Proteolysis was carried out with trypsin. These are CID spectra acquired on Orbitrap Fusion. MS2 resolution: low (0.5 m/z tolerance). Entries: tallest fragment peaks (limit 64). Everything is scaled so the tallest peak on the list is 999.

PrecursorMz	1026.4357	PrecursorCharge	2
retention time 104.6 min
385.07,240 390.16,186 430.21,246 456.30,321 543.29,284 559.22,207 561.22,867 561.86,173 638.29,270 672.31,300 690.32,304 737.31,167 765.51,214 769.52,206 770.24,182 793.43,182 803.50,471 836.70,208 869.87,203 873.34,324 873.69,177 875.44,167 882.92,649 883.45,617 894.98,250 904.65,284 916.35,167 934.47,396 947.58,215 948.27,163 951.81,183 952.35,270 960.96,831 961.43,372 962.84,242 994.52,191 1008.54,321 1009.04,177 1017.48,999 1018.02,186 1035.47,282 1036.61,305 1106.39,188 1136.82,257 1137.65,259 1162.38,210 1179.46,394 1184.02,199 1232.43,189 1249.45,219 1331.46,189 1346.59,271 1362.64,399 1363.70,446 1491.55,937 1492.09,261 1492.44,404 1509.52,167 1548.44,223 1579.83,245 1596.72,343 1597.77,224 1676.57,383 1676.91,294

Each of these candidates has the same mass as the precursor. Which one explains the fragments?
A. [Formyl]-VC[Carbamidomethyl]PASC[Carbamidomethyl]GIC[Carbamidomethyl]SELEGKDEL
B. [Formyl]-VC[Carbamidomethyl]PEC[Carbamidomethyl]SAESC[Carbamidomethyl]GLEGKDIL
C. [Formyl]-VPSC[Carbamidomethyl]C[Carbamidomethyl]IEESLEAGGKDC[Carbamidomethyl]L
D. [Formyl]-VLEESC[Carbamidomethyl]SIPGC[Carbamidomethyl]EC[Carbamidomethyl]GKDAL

[Formyl]-VC[Carbamidomethyl]PASC[Carbamidomethyl]GIC[Carbamidomethyl]SELEGKDEL, labeled A. How many b and y ions does each candidate match? 18 for A, 8 for B, 2 for C and 5 for D.

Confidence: highly likely
Peak assignments:
385.07	b3
456.30	b4
543.29	b5
561.22	y5
672.31	y6-H2O
690.32	y6
803.50	y7
873.34	b8
882.92	y16++
960.96	b17++
962.84	y17++
1017.48	prec-H2O++
1179.46	y10
1249.45	b11
1362.64	b12
1491.55	b13
1509.52	y13
1548.44	b14
1596.72	y14
1597.77	y14 isotope
1676.57	b15